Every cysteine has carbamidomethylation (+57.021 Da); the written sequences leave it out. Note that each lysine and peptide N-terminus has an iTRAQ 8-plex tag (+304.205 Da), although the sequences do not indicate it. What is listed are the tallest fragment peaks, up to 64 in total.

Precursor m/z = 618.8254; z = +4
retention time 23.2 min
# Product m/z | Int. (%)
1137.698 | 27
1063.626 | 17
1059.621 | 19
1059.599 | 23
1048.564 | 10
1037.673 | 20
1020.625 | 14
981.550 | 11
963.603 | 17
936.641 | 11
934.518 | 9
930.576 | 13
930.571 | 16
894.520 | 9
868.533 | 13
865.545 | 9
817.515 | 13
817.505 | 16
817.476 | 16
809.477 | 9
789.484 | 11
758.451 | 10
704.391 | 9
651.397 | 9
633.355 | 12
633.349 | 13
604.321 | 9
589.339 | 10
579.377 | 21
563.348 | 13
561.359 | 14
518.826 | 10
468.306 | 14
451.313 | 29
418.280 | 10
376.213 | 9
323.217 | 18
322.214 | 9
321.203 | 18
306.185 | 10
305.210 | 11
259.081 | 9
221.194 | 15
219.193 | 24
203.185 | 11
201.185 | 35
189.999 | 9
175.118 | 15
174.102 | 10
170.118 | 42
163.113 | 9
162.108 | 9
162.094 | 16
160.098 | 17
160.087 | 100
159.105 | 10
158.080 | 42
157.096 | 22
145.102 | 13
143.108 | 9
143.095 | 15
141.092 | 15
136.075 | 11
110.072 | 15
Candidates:
1. RGDALIEM(+15.99)ESEQDVQK (90%)
Formula: C89[13C]14H174N28[15N]2O37S; Precursor error: -2.5 ppm; Share of listed intensity explained: 16%; Bond coverage: 7 of 15; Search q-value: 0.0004; Protein: G-rich sequence factor 1 (Grsf1, Q8C5Q4); Location: 192-207; Observed mass: 2471.272 Da; Order not shown by the fragments: R1-D3, M8-V14
Fragment ions: 305.210 tag ion, 451.313 y1, 561.359 y2-H2O, 579.377 y2, 633.355 b3, 704.391 b4, 789.484 a5, 817.476 b5, 930.571 b6, 1059.599 b7

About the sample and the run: The sample was prepared from Mus musculus. Sample details: material: cultured fibroblast cells; time: 24 h treatment; medium: DMEM with 10% fetal bovine serum; mixed in run: normal NIH-3T3 and Ras-transformed NIH-3T3 cells treated with vehicle (DMSO), geldanamycin, PU-H71 or pochoxime A. Proteins were proteolysed with trypsin. Acquisition was done on TripleTOF 5600.